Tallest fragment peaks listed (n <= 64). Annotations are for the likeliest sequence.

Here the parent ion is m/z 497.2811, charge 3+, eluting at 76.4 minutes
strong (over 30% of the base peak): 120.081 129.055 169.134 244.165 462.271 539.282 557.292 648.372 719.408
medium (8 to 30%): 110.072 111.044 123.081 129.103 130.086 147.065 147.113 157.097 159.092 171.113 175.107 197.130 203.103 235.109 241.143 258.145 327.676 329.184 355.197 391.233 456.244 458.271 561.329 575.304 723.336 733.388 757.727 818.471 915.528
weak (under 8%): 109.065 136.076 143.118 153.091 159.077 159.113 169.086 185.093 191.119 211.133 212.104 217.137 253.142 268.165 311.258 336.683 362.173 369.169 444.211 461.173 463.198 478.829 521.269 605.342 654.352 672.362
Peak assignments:
y1 147.113
y2 244.165
y3 391.233
y4 462.271
y6 648.372
y7 719.408
y8 818.471
y9 915.528
y9²⁺ 458.271
b2 203.103
b6 575.304
b7 672.362
y1-H2O 129.103
y1-NH3 130.086
b2-H2O 185.093
b4-H2O 355.197
b5-H2O 456.244
b6-H2O 557.292
b7-H2O 654.352
a2 175.107
int(GI-CO) 143.118
int(TG) 159.077
int(PV-CO) 169.134
int(GI) 171.113
int(PV) 197.130
int(VAS) 258.145
int(PVA) 268.165
int(ASVA) 329.184
immonium F 120.081
Putative peptide: TTGITTPVASVAFPK (99%)
Modifications: none
Elemental formula: C68H112N16O21
Cleavages seen: 9 of 14
Source protein: MAX gene-associated protein (MGA, Q8IWI9)
Position in protein: 1663-1677
Taxon: Homo sapiens
Residues the ladder does not order: G3-T6, S10-V11

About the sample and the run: Species: Homo sapiens. Sample conditions: strain: U2OS; treatment: hydroxyurea; time: 2 h; extract: His10-SUMO-2 conjugate purification (denaturing). Protease used: trypsin. Ions fragmented via HCD.